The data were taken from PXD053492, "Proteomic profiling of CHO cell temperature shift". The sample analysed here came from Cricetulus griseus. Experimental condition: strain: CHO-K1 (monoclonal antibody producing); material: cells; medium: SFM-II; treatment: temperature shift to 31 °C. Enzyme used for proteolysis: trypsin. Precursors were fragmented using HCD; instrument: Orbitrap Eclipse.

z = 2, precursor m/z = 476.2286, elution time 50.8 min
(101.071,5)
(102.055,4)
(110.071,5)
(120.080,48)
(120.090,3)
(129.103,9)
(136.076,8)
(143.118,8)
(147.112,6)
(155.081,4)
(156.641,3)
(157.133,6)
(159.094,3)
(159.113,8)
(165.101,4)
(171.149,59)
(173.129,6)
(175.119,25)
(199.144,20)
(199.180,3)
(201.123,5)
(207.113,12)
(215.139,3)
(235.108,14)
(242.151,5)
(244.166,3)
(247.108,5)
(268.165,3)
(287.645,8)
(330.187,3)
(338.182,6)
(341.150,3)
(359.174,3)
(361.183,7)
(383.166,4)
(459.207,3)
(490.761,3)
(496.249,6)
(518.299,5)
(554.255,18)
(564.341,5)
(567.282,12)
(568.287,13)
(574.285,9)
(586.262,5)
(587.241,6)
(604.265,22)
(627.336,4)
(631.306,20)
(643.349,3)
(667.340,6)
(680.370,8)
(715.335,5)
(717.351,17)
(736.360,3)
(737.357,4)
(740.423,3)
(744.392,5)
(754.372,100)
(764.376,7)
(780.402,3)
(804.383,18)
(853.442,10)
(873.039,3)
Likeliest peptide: FSIQDADR
Confidence in the match: firm
Runners-up: n/a
Modifications: none
Chemical formula: C40H62N12O15
Calculated mass: 950.4458 Da
Error: -3.3 ppm
Intensity explained: 28%
Cleavages seen: 5 of 7
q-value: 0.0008
Protein's organism: Cricetulus griseus
Annotated peaks: 175.119 [y_1]; 361.183 [y_3]; 604.265 [y_5]; 717.351 [y_6]; 359.174 [y_6(2+)]; 804.383 [y_7]; 235.108 [b_2]; 586.262 [y_5-H2O]; 587.241 [y_5-NH3]; 207.113 [a_2]; 101.071 [Imm-Q]; 120.080 [Imm-F]
Apparently also in the isolation window: VVSLSEYR/2 at m/z 476.76, with 199.144 [b_2]; 338.182 [y_2]; 554.255 [y_4]; 667.340 [y_5]; 754.372 [y_6]; 853.442 [y_7]